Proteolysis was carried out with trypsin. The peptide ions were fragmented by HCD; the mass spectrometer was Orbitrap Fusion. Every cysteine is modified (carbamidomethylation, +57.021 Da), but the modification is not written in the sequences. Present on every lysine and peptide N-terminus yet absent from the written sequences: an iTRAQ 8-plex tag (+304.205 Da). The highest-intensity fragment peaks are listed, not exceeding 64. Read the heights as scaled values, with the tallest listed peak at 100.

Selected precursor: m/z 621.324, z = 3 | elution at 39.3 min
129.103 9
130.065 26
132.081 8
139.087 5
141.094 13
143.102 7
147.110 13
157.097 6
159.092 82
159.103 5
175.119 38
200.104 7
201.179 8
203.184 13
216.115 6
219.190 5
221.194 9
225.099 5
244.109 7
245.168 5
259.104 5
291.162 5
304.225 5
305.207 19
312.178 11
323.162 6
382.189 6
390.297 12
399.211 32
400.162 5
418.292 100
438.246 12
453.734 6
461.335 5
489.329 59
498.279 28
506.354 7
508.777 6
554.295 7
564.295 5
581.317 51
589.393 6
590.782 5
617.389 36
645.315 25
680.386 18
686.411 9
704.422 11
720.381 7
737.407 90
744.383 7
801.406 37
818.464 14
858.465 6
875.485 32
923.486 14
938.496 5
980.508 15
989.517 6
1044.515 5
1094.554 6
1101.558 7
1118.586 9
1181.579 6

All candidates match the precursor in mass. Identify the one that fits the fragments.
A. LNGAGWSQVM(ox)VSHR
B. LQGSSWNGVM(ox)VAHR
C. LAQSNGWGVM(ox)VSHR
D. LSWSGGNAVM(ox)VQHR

LAQSNGWGVM(ox)VSHR, option C. The matched b and y ions number 9 for A, 3 for B, 16 for C and 3 for D.

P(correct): 0.99
Assigned peaks: 175.119 (y1) | 312.178 (y2) | 399.211 (y3) | 498.279 (y4) | 645.315 (y5) | 323.162 (y5 2+) | 744.383 (y6) | 801.406 (y7) | 1044.515 (y9) | 418.292 (b1) | 489.329 (b2) | 617.389 (b3) | 704.422 (b4) | 818.464 (b5) | 875.485 (b6) | 1118.586 (b8) | 382.189 (y3-NH3) | 581.317 (y5-CH4SO) | 291.162 (y5-CH4SO 2+) | 680.386 (y6-CH4SO) | 737.407 (y7-CH4SO) | 923.486 (y8-CH4SO) | 980.508 (y9-CH4SO) | 1094.554 (y10-CH4SO) | 1181.579 (y11-CH4SO) | 686.411 (b4-H2O) | 858.465 (b6-NH3) | 1101.558 (b8-NH3) | 390.297 (a1) | 461.335 (a2) | 589.393 (a3) | 129.103 (GV-CO internal) | 157.097 (GV internal) | 200.104 (AQ internal) | 216.115 (GW-CO internal) | 225.099 (SH internal) | 244.109 (GW internal) | 259.104 (SNG internal) | 159.092 (imm(W))